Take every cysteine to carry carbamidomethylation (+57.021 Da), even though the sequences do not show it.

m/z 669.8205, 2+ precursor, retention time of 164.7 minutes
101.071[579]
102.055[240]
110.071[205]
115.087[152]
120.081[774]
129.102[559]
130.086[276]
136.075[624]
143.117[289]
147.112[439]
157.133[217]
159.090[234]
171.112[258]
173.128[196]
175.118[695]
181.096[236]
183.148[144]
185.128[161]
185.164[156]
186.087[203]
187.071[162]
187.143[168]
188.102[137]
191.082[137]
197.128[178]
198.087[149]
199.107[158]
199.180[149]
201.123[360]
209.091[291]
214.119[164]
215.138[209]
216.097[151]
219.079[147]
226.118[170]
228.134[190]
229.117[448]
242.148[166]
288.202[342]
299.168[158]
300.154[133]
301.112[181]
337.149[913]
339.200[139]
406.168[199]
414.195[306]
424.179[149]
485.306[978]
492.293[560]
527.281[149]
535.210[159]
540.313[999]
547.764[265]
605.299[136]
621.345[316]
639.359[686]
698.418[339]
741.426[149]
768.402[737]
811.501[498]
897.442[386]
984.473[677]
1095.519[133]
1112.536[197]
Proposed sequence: EPQSEEFGFLR [0.99]
Bonds covered: 9 of 10
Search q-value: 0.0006
Stretches of unproven order: G8-F9
Ion assignments: 101.071 Q immonium | 102.055 a1 | 120.081 F immonium | 175.118 y1 | 199.107 a2 | 209.091 b2-18 | 288.202 y2 | 337.149 b3-18 | 424.179 b4-18 | 492.293 y4 | 547.764 y9-18^2 | 605.299 y10^2 | 639.359 y5 | 768.402 y6 | 897.442 y7 | 984.473 y8 | 1095.519 y9-17 | 1112.536 y9

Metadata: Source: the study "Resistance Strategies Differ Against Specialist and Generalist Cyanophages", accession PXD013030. Experimental condition: organism: Synechococcus; treatment: cyanophage infection. Cleavage enzyme: trypsin. These are HCD spectra acquired on Q Exactive.